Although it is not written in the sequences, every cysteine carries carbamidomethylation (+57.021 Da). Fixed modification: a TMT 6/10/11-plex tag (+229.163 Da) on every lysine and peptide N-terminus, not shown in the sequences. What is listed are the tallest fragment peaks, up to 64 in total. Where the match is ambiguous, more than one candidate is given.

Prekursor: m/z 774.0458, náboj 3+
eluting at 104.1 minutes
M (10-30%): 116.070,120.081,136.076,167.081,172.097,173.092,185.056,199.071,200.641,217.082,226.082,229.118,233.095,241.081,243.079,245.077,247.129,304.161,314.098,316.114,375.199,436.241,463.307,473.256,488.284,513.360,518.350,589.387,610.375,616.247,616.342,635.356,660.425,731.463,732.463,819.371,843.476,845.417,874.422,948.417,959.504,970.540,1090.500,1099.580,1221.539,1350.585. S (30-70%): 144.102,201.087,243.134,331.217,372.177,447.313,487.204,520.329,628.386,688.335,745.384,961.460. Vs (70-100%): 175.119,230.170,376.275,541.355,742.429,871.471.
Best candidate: TPISNEVEMESEEQIAER
Conf.: secure
Not ruled out: none in contention
Modified residues: only the fixed ones | Elemental formula: C93[13C]4H159N24[15N]O38S | Monoisotopic mass: 2319.1103 Da | Precursor mass error: +2.3 ppm | Explained intensity: 54% | Precursor neutral mass: 2319.116 Da | Order not fixed by the main ion series: P2-I3
Peak labels: y_1 at 175.119; y_2 at 304.161; y_3 at 375.199; y_4 at 488.284; y_5 at 616.342; y_6 at 745.384; y_7 at 874.422; y_8 at 961.460; y_9 at 1090.500; y_10 at 1221.539; y_11 at 1350.585; b_1 at 331.217; b_3 at 541.355; b_4 at 628.386; b_5 at 742.429; b_6 at 871.471; b_7 at 970.540; b_8 at 1099.580; b_4-H2O at 610.375; a_3 at 513.360; a_6 at 843.476; internal AE-CO at 173.092; internal ES-H2O at 199.071; internal AE at 201.087; internal ES at 217.082; internal EV at 229.118; cleaved tag at 230.170

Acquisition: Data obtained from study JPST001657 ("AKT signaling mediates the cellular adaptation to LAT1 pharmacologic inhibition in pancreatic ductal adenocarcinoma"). Species: Homo sapiens. Sample conditions: strain: MIA PaCa-2; material: cells. Proteins were proteolysed with trypsin. The instrument in this experiment was Q Exactive.